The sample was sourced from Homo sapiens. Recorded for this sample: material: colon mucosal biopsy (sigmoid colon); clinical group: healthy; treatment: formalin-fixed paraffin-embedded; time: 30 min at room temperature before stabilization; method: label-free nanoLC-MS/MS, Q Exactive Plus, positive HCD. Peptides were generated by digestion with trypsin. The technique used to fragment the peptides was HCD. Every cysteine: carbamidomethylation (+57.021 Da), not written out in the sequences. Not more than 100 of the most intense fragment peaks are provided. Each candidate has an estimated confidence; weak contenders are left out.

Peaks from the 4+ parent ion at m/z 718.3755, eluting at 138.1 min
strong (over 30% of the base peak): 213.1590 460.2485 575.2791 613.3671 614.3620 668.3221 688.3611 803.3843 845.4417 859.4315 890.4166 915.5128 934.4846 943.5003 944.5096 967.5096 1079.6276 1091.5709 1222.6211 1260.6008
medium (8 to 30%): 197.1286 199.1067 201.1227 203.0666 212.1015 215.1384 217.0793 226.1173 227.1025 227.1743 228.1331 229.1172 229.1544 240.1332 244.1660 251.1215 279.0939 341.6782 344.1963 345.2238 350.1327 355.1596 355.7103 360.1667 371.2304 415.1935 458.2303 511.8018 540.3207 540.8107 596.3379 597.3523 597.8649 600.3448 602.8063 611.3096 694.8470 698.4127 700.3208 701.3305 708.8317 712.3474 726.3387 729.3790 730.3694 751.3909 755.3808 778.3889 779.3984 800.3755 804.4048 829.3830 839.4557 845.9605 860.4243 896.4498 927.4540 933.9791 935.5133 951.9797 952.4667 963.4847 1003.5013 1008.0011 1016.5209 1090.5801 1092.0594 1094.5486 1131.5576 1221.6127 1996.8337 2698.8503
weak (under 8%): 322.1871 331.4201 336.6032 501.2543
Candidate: KGISLNPEQWSQLKEQISDIDDAVR as its M+1 isotope, 0.75; alternatively KGISLNPEQWSQ(+0.98)LKEQISDIDDAVR, 0.15
A deamidated peptide is hard to tell from a heavier isotope of the unmodified one.
Source protein: Activated RNA polymerase II transcriptional coactivator p15 (SUB1, P53999)
Explained peaks (top candidate): 345.2238 y3, 460.2485 y4, 575.2791 y5, 688.3611 y6, 803.3843 y7, 890.4166 y8, 1003.5013 y9, 1131.5576 y10, 1260.6008 y11, 694.8470 y12^2+, 751.3909 y13^2+, 501.2543 y13^3+, 951.9797 y16^2+, 613.3671 b6, 355.7103 b7^2+, 839.4557 b8, 967.5096 b9, 933.9791 b16^2+, 1091.5709 b19^2+, 596.3379 b6-NH3, 1222.6211 b11-H2O, 355.1596 int. PEQ, 934.4846 b16^2+ M+1